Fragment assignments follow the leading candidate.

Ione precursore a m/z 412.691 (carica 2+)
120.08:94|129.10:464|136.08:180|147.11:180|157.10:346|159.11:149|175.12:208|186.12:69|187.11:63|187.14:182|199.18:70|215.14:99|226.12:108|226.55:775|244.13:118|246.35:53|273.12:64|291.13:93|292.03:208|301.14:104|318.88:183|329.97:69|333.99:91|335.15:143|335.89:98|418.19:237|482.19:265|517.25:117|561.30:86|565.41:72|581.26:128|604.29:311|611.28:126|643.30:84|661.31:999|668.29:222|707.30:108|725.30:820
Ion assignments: 175.12 is y1, 335.15 is y2, 482.19 is y3, 581.26 is y4, 291.13 is y4^2, 668.29 is y5, 725.30 is y6, 157.10 is b2, 244.13 is b3, 418.19 is y3-CH4SO, 517.25 is y4-CH4SO, 604.29 is y5-CH4SO, 661.31 is y6-CH4SO, 707.30 is y6-H2O, 226.12 is b3-H2O, 129.10 is a2
Peptide: VGSVM[+15.9949]C[+57.0215]R
How sure: 0.99
Calculated mass: 823.3680 Da
Backbone bonds with an ion: 6 of 6
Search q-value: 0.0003
Precursor neutral mass: 823.367 Da
Stretches of unproven order: none

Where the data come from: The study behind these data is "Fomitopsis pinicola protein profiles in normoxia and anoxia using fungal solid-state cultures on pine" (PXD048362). The sample derives from Fomitopsis pinicola. Proteins were digested with trypsin. The mass spectrometer used for acquisition was Orbitrap Exploris 480.